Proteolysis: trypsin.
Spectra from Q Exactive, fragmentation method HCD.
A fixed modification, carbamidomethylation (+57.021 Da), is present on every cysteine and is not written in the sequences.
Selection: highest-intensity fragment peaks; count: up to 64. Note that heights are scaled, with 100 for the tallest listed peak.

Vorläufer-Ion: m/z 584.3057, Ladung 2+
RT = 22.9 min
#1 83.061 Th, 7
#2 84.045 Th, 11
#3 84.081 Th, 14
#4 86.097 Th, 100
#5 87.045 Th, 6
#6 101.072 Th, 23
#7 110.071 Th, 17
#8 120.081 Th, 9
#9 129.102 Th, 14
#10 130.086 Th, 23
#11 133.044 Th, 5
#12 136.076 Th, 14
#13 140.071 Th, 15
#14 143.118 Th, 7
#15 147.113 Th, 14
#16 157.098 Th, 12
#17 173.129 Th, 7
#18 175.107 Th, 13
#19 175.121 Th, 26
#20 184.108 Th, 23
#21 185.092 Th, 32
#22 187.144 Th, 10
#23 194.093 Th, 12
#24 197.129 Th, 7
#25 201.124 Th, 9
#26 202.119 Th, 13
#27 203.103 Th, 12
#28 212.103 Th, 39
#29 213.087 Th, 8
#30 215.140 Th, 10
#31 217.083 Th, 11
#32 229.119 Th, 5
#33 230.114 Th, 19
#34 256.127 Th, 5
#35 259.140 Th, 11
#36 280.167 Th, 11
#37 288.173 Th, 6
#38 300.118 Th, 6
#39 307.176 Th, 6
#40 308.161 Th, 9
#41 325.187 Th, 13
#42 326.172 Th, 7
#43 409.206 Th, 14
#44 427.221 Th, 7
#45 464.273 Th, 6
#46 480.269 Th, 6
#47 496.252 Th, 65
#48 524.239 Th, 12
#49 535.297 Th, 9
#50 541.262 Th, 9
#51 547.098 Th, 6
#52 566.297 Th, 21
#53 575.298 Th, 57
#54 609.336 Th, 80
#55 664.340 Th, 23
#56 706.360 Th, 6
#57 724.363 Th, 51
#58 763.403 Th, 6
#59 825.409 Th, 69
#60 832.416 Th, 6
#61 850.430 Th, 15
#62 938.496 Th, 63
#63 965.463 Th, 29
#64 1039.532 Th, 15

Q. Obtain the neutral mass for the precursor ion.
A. With 1.00728 as the proton mass, (m/z − 1.00728) × 2 = 1166.597 Da.

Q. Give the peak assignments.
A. imm. L/I at 86.097 | y5 at 609.336 | y7 at 825.409 | y4 at 496.252 | y8 at 938.496 | parent-H2O++ at 575.298 | y6 at 724.363 | b2-H2O at 212.103 | y1 at 175.121 | a1 at 101.072 | b2 at 230.114 | imm. Y at 136.076 | a2 at 202.119 | b3-H2O at 325.187 | imm. Q-NH3 at 84.045 | int. TD at 217.083 | y2-NH3 at 259.140 | int. TL at 215.140 | int. TL-CO at 187.144 | int. DI-CO at 201.124 | b5-H2O at 541.262 | b2-NH3 at 213.087 | b4-NH3 at 427.221 | b3-NH3 at 326.172 | int. TL-H2O at 197.129 | int. DI at 229.119

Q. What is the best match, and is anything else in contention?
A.
- QTLTDIGYTR - 99%